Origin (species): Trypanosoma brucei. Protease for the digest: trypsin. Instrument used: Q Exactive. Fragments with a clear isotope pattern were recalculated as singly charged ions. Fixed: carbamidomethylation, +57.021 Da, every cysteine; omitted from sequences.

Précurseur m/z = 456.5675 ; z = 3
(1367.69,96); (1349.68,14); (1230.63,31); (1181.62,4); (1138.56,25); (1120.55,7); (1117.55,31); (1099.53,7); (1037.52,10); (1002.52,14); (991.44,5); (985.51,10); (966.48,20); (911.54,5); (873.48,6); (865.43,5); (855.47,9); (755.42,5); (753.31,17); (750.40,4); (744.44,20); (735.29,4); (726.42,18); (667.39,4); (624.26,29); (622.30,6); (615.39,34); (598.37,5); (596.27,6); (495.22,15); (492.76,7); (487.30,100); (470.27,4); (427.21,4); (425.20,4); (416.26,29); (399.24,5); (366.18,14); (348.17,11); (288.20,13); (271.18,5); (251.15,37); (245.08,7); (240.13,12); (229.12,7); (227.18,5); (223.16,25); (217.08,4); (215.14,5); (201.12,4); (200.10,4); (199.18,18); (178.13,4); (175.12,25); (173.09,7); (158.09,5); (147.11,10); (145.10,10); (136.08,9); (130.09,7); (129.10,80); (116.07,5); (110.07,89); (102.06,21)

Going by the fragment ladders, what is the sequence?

For precursor m/z 456.5675 and charge 3+: neutral mass 1366.681 Da.

Beginning at water plus a proton (19.018), read the y ions from the C-terminus:
y1 175.12: +156.10 = R
y2 288.20: +113.08 = L/I
y3 416.26: +128.06 = Q
y4 487.30: +71.04 = A
y5 615.39: +128.09 = K
y6 744.44: +129.05 = E
y7 873.48: +129.04 = E
y8 1002.52: +129.04 = E
y9 1117.55: +115.03 = D
y10 1230.63: +113.08 = L/I
Final y -> MH+: 137.06 = H

From a start of one proton (1.007), the b ions read from the N-terminal end:
b2 251.15: +250.14 = a gap that fits H + L/I (order open)
b3 366.18: +115.03 = D
b4 495.22: +129.04 = E
b5 624.26: +129.04 = E
b6 753.31: +129.05 = E

matched_peptide = HLDEEEKAQLR; calculated_mass = 1366.684 Da. The steps do not tell L from I, so the letters chosen there are not shown by the ladders.

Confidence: 99%
Matched peaks: 175.12 y(1); 288.20 y(2); 416.26 y(3); 487.30 y(4); 615.39 y(5); 744.44 y(6); 873.48 y(7); 1002.52 y(8); 1117.55 y(9); 1230.63 y(10); 251.15 b(2); 366.18 b(3); 495.22 b(4); 624.26 b(5); 753.31 b(6); 158.09 y(1)-17; 271.18 y(2)-17; 399.24 y(3)-17; 470.27 y(4)-17; 598.37 y(5)-17; 726.42 y(6)-18; 855.47 y(7)-18; 492.76 y(8)-18(2+); 1099.53 y(9)-18; 348.17 b(3)-18; 735.29 b(6)-18; 223.16 a(2); 596.27 a(5); 1367.69 p; 200.10 internal AQ; 201.12 internal LD-28; 217.08 internal DE-28; 229.12 internal LD; 245.08 internal DE; 102.06 Imm-E; 110.07 Imm-H